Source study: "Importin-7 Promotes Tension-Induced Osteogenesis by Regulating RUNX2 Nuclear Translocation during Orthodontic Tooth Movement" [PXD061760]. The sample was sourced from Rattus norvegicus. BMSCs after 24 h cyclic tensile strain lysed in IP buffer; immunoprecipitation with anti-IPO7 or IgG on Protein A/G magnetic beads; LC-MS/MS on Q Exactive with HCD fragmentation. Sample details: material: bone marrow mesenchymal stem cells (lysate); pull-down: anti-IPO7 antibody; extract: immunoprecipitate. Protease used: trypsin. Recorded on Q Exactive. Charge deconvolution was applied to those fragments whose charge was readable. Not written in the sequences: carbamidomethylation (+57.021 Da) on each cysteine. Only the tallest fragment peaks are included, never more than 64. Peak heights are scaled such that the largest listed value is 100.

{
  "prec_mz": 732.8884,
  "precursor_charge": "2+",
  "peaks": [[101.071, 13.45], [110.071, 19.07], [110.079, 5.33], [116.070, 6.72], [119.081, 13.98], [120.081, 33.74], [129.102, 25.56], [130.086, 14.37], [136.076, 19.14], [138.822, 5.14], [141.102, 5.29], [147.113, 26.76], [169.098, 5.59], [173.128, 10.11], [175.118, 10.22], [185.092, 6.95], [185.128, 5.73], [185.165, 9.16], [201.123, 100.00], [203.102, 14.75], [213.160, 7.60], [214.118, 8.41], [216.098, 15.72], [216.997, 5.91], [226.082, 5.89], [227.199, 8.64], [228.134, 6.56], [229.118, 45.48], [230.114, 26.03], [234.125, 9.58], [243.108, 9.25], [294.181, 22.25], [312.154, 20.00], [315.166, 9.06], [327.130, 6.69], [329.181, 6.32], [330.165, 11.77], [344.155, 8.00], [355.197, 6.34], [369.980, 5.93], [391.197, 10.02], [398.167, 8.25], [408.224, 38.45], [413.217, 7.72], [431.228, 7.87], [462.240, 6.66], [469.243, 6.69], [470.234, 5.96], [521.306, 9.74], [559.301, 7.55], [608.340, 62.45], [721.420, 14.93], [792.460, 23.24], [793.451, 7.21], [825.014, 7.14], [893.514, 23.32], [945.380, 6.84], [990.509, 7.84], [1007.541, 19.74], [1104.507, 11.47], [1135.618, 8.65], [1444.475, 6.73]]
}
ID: DLTQNTAISINFK (secure)
Mods: none | Chemical formula: C64H105N17O22 | Precursor error: +0.2 ppm | Share of listed intensity explained: 68% | Bond coverage: 11 of 12 | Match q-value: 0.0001 | Measured neutral mass: 1463.762 Da | Residues whose order the peaks leave open: D1-L2
Annotation: 101.071: immonium Q | 120.081: immonium F | 129.102: y1-H2O | 130.086: y1-NH3 | 147.113: y1 | 185.128: internal AI | 201.123: a2 | 216.098: internal NT | 228.134: internal IN | 229.118: b2 | 230.114: internal TQ | 243.108: internal QN | 294.181: y2 | 312.154: b3-H2O | 315.166: internal SIN | 330.165: b3 | 344.155: internal TQN | 391.197: y3-NH3 | 408.224: y3 | 521.306: y4 | 559.301: y10-H2O²⁺ | 608.340: y5 | 721.420: y6 | 792.460: y7 | 893.514: y8 | 1007.541: y9 | 1135.618: y10